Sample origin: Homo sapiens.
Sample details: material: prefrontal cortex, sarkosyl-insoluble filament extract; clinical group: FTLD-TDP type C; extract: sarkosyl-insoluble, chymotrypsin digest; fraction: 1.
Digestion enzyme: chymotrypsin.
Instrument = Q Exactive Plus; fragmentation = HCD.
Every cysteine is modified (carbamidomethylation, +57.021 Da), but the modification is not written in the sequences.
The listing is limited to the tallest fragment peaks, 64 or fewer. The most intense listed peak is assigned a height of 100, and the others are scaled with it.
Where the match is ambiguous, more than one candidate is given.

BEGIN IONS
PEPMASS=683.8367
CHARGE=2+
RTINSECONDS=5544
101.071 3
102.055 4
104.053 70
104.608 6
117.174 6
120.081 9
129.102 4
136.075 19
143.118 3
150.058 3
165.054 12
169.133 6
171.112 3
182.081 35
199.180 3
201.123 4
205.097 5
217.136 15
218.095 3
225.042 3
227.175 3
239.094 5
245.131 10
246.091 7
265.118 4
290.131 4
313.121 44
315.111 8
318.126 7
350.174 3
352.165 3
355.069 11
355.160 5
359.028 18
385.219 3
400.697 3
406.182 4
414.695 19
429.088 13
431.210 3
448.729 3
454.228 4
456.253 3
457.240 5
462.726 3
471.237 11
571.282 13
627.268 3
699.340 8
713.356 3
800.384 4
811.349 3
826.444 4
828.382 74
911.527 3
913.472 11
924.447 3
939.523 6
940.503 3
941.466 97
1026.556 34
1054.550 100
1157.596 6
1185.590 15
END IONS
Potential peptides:
- DLRADQELLMY	near certain
Modified residues: none | Formula: C59H95N15O20S | Mass error: -0.7 ppm | Share of listed intensity explained: 77% | Bond coverage: 8 of 10 | Protein's organism: Homo sapiens | Neutral mass: 1365.659 Da | Order taken from the database: D1-R3
Assignments: 101.071 Imm-Q, 102.055 Imm-E, 104.053 Imm-M, 136.075 Imm-Y, 182.081 y1, 199.180 internal-LL-CO, 201.123 a2, 217.136 internal-LM-CO, 227.175 internal-LL, 245.131 internal-LM, 313.121 y2, 350.174 b6 2+, 385.219 b3, 406.182 b7-NH3 2+, 414.695 b7 2+, 456.253 b4, 462.726 b8-NH3 2+, 471.237 b8 2+, 571.282 b5, 699.340 b6, 800.384 a7, 811.349 b7-NH3, 828.382 b7, 913.472 a8, 924.447 b8-NH3, 941.466 b8, 1026.556 a9, 1054.550 b9, 1157.596 a10, 1185.590 b10